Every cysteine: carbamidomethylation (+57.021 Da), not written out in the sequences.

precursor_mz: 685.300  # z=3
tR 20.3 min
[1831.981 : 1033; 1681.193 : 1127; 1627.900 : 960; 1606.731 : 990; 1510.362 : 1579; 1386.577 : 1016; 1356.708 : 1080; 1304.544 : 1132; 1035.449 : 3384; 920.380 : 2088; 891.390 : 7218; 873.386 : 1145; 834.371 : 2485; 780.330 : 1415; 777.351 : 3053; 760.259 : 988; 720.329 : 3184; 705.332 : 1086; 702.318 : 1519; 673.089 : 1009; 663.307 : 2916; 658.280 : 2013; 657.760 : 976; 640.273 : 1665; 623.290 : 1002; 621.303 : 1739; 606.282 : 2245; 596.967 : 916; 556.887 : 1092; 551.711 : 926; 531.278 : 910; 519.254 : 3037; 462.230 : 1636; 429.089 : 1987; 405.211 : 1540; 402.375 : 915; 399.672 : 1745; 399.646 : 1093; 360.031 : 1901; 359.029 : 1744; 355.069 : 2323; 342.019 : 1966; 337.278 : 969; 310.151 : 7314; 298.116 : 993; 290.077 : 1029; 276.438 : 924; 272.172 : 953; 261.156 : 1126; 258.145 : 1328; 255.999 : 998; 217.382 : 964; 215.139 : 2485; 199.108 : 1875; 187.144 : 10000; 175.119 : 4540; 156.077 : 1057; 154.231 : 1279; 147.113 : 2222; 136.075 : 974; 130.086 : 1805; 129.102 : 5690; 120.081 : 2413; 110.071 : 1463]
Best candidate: TLPTGSGGSGGM(ox)GSGGGGGSGGGSGGK (prob. 99%)
Calculated monoisotopic mass: 2052.8767 Da; Backbone bonds with an ion: 13 of 26; From protein: Ras/Rap GTPase-activating protein SynGAP (SYNGAP1, Q96PV0); Precursor neutral mass: 2052.878 Da
Ion assignments:
129.102  y1-H2O
130.086  y1-NH3
147.113  y1
187.144  a2
199.108  int(PT)
215.139  b2
261.156  y3
405.211  y5
462.230  y6
519.254  y7
606.282  y8
663.307  y9
702.318  y10-H2O
720.329  y10
777.351  y11
834.371  y12
873.386  y13-H2O
891.390  y13
920.380  y25++
1035.449  y15

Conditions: The specimen is from Homo sapiens. Sample details: clinical group: histologically normal; time: adult; material: frontal cortex; extract: basic reversed-phase peptide fractionation; method: basic reversed-phase fractionation, LTQ Orbitrap Elite; fraction: 10. Precursor fragmentation: HCD.